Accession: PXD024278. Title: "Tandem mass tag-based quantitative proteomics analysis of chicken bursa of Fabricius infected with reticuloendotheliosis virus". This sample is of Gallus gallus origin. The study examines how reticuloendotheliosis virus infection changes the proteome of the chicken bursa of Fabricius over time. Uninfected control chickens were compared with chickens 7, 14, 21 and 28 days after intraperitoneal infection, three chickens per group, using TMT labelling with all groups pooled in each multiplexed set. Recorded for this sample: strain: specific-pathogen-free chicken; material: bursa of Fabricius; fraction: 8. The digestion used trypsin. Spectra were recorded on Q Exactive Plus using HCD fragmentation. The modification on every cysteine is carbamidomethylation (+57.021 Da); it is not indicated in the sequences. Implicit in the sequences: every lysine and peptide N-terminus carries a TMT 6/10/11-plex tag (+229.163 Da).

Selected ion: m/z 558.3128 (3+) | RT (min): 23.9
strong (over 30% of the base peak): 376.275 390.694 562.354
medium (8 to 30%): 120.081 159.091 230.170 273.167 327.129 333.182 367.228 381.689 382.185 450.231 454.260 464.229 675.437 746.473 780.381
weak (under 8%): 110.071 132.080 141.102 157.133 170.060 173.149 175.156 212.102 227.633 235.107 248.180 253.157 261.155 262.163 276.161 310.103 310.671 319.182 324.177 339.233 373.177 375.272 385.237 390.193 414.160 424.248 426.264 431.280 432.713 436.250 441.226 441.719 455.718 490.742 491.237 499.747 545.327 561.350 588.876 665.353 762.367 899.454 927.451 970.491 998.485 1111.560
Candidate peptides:
#1 HSPNDFALWK - 0.99
Chemical formula: C73[13C]8H119N17[15N]2O19; Precursor error: +1.6 ppm; Bonds covered: 9 of 9; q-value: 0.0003; Measured neutral mass: 1671.917 Da; Residues the ladder does not order: none
Identified fragments:
y1 376.275
y2 562.354
y3 675.437
y4 746.473
b1 367.228
b2 454.260
b2++ 227.633
b3++ 276.161
b4 665.353
b4++ 333.182
b5 780.381
b5++ 390.694
b6 927.451
b6++ 464.229
b7 998.485
b7++ 499.747
b8 1111.560
y2-NH3 545.327
y2-NH3++ 273.167
b2-H2O 436.250
b4-H2O++ 324.177
b5-H2O 762.367
b5-H2O++ 381.689
b5-NH3++ 382.185
b6-NH3++ 455.718
b7-H2O++ 490.742
b7-NH3++ 491.237
a1 339.233
a2 426.264
a6 899.454
a7 970.491
int(PN) 212.102
int(PND) 327.129
int(SPND) 414.160
imm H 110.071
imm F 120.081
imm W 159.091
tag ion 230.170